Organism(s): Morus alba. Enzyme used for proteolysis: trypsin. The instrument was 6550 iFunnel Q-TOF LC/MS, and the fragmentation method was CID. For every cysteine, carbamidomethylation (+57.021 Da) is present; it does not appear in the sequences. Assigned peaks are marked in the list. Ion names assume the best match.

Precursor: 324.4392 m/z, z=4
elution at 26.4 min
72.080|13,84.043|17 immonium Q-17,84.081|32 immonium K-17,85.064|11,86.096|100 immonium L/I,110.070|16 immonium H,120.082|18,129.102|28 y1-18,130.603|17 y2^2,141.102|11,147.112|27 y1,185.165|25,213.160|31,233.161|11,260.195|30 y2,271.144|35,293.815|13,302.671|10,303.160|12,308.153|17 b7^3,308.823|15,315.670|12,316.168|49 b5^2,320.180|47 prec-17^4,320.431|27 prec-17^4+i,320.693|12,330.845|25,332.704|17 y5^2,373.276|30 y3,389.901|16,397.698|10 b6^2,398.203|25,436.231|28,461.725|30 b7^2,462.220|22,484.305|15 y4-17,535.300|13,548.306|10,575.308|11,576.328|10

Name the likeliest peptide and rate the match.
HKLDHYQILK
Probability: 90%

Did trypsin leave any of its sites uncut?
The chain stayed uncut after K2, which makes 1.

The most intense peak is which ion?
Assignment for m/z 86.096: immonium L/I, i.e. the immonium ion of leucine or isoleucine.

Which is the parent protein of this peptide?
50S ribosomal protein L23, chloroplastic (L484_025406, W9R299, Morus notabilis), residues 66 to 75.